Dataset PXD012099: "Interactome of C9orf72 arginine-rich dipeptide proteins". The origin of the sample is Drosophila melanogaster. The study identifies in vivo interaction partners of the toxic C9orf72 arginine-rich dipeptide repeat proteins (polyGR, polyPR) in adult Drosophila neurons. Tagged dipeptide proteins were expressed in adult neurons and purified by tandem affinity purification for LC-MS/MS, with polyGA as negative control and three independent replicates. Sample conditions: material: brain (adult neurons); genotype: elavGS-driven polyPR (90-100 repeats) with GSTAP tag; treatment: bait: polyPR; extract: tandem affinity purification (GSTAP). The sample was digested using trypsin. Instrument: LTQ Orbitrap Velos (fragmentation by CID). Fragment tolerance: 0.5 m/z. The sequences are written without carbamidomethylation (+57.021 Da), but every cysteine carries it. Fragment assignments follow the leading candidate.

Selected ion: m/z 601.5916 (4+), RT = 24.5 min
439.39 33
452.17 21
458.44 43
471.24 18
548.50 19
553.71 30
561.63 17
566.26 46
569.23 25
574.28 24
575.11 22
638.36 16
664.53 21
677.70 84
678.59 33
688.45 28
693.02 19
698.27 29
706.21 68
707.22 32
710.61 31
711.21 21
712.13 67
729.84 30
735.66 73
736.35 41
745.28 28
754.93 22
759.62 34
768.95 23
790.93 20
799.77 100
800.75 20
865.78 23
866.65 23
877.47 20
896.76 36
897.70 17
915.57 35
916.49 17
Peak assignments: none made
Top candidate: no confident match
Neutral mass: 2402.337 Da